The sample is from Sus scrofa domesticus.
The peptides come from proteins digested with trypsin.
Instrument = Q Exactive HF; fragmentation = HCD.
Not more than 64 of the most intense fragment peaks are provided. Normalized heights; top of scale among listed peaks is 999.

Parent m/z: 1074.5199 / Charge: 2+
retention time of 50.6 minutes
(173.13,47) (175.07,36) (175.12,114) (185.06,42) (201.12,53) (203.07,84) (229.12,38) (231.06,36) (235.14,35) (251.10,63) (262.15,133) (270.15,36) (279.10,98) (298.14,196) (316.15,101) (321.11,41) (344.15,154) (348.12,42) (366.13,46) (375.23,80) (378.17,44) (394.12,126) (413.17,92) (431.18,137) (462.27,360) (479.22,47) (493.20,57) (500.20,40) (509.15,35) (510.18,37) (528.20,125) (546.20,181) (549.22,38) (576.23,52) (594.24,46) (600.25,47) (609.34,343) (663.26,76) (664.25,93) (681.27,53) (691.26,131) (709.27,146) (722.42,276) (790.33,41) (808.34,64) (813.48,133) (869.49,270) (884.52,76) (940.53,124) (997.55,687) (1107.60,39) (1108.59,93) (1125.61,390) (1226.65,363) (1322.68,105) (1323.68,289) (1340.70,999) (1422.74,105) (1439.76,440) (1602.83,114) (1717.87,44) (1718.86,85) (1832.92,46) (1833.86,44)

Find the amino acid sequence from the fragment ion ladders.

The 2+ precursor ion, m/z 1074.5199, has neutral mass 2147.025 Da.

y ladder (C-terminus first), start = water + proton (19.018):
y1 175.12: +156.10 = R
y2 262.15: +87.03 = S
y3 375.23: +113.08 = L/I
y4 462.27: +87.04 = S
y5 609.34: +147.07 = F
y6 722.42: +113.08 = L/I
y7 869.49: +147.07 = F
y8 940.53: +71.04 = A
y9 997.55: +57.02 = G
y10 1125.61: +128.06 = Q
y11 1226.65: +101.04 = T
y12 1340.70: +114.05 = N
y13 1439.76: +99.06 = V
y14 1602.83: +163.07 = Y
y15 1717.87: +115.04 = D
From the last y ion up to MH+: 430.16 = residues left unassigned

From the N-terminus, the b series, with one proton (1.007) as its origin:
b2 203.07: +202.06 = a gap that could be A + M, or D + S
b3 316.15: +113.08 = L/I
b4 431.18: +115.03 = D
b5 546.20: +115.02 = D
b6 709.27: +163.07 = Y
b7 808.34: +99.07 = V

Reading, N- to C-terminus: (202.06 Da)LDDYVNTQGAFLFSLSR (unresolved stretches are given as masses). Leu and Ile weigh the same, so both are written L.

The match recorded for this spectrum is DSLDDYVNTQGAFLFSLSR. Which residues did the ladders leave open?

Gap 202.06 -> DS (202.059)
Total: 2147.017 Da calculated, 2147.025 Da from the precursor.

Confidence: 99%
Peak labels:
mz,ion
175.12,y1 +R
262.15,y2 +S
375.23,y3 +L
462.27,y4 +S
609.34,y5 +F
722.42,y6 +L
869.49,y7 +F
940.53,y8 +A
997.55,y9 +G
1125.61,y10 +Q
1226.65,y11 +T
1340.70,y12 +N
1439.76,y13 +V
1602.83,y14 +Y
1717.87,y15 +D
203.07,b2 +DS
316.15,b3 +L
431.18,b4 +D
546.20,b5 +D
709.27,b6 +Y
808.34,b7 +V
1107.60,y10-H2O
1108.59,y10-NH3
1322.68,y12-H2O
1323.68,y12-NH3
1422.74,y13-NH3
185.06,b2-H2O
298.14,b3-H2O
413.17,b4-H2O
528.20,b5-H2O
691.26,b6-H2O
790.33,b7-H2O
175.07,a2
681.27,a6
173.13,internal SL-CO
201.12,internal SL
229.12,internal LD
231.06,internal DD
251.10,internal DY-CO
279.10,internal DY
344.15,internal LDD
378.17,internal DYV
394.12,internal DDY
1718.86,y15 iso1